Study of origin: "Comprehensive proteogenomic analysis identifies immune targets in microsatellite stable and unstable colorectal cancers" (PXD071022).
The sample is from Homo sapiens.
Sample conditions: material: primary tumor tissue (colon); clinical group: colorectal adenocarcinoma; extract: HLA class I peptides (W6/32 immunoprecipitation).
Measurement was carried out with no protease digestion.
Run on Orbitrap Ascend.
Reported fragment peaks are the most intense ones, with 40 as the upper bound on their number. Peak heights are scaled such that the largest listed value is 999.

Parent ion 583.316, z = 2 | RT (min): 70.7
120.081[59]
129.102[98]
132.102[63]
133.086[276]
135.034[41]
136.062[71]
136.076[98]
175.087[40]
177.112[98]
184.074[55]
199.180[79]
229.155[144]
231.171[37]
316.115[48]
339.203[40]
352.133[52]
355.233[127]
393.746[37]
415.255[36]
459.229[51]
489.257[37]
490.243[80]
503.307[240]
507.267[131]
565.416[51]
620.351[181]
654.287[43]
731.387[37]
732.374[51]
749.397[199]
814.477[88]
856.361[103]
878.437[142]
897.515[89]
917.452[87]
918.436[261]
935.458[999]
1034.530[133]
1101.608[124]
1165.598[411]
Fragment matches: 132.102 [y1], 231.171 [y2], 316.115 [internal-EEG], 355.233 [internal-AAVL], 459.229 [b9-18^2], 489.257 [b5-18], 490.243 [b5-17], 507.267 [b5], 620.351 [b6], 731.387 [b7-18], 732.374 [b7-17], 749.397 [b7], 878.437 [b8], 917.452 [b9-18], 918.436 [b9-17], 935.458 [b9], 1034.530 [b10]
Suggested sequence: QHAAVLEEGVL
How sure: very high
Not ruled out: none
Molecular formula: C51H84N14O17; Monoisotopic mass: 1164.6139 Da; Bonds covered: 6 of 10; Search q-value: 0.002